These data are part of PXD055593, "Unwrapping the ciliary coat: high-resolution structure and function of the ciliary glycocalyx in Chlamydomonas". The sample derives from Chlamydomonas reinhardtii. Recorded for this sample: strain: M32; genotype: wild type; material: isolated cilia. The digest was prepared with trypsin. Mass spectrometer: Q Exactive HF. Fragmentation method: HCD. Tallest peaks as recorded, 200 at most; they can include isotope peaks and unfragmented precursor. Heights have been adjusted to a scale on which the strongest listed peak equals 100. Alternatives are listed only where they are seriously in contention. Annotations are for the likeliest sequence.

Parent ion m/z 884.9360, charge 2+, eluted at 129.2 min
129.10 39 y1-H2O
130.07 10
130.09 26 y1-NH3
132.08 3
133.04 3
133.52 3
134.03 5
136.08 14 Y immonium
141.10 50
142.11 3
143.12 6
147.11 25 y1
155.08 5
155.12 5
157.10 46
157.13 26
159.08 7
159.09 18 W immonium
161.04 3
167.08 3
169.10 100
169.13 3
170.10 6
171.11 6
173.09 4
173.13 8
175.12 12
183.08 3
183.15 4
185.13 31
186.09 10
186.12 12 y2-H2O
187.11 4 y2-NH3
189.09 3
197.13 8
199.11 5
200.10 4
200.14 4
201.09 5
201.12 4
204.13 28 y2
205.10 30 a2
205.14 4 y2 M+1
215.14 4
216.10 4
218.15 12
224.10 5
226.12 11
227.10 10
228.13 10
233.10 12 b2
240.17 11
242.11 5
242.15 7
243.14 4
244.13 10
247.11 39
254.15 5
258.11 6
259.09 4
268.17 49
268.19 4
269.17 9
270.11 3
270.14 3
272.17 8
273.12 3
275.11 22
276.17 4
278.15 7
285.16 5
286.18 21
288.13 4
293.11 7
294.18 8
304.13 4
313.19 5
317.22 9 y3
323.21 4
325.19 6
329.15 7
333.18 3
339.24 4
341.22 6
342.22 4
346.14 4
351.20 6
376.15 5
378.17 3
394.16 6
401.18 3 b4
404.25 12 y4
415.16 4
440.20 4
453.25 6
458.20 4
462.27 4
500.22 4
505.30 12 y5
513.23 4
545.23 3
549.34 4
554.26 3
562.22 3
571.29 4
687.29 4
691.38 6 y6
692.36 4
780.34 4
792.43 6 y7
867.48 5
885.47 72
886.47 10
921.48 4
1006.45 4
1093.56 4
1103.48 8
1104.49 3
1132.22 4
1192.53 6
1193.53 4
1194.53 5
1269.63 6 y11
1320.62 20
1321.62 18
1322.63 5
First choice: TMPAVGQYETWTSIGK, secure
Chemical formula: C79H121N19O25S; Monoisotopic mass: 1767.8502 Da; Explained intensity: 21%; Bonds covered: 10 of 15; Protein match: Uncharacterized protein (CHLRE_03g171800v5, A8IEJ6); Position in protein: 206-221; Organism: Chlamydomonas reinhardtii; Observed mass: 1767.857 Da; Order not shown by the fragments: T1-M2, P3-A4, G6-E9